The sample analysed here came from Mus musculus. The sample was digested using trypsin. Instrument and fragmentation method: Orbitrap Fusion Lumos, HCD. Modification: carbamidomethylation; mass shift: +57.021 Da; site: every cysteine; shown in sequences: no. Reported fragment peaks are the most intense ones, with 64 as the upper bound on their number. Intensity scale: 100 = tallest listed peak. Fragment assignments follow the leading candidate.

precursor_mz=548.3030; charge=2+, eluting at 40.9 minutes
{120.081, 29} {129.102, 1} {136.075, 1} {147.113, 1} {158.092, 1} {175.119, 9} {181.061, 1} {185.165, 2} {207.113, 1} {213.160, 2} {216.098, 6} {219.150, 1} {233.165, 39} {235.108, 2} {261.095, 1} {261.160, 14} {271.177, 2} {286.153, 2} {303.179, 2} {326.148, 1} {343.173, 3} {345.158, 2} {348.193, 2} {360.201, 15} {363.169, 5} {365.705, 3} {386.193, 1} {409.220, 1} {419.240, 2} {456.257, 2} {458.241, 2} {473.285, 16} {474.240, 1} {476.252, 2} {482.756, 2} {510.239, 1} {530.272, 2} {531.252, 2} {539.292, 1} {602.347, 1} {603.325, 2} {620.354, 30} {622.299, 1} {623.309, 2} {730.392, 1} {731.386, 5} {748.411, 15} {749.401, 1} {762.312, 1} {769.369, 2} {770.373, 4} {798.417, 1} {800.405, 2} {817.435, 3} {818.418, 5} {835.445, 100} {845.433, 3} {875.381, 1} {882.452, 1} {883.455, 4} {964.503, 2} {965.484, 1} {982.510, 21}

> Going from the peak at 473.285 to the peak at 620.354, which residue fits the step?
Gap of 147.069 observed, consistent with residue mass 147.068 for phenylalanine (F).

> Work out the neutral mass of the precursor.
1094.591 Da, obtained as 2 × (m/z − 1.00728).

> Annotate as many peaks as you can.
mz,ion
175.119,y1+
303.179,y2+
360.201,y3+
473.285,y4+
620.354,y5+
748.411,y6+
835.445,y7+
982.510,y8+
261.160,b2+
348.193,b3+
476.252,b4+
158.092,y1-NH3+
286.153,y2-NH3+
343.173,y3-NH3+
456.257,y4-NH3+
603.325,y5-NH3+
731.386,y6-NH3+
817.435,y7-H2O+
818.418,y7-NH3+
409.220,y7-H2O++
964.503,y8-H2O+
965.484,y8-NH3+
482.756,y8-H2O++
458.241,b4-H2O+
233.165,a2+
539.292,p-H2O++
207.113,FS-CO internal
216.098,SQ internal
235.108,FS internal
345.158,FSQ-H2O internal
363.169,FSQ internal
510.239,FSQF internal
120.081,imm F

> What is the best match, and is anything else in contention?
LFSQFLGQR
Posterior probability: 0.99

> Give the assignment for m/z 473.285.
Ion: y4+. m/z: 473.285. Corresponds to the last 4 residues (LGQR), charge 1+.

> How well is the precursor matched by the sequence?
The expected m/z is 548.3009, making the error +3.8 ppm.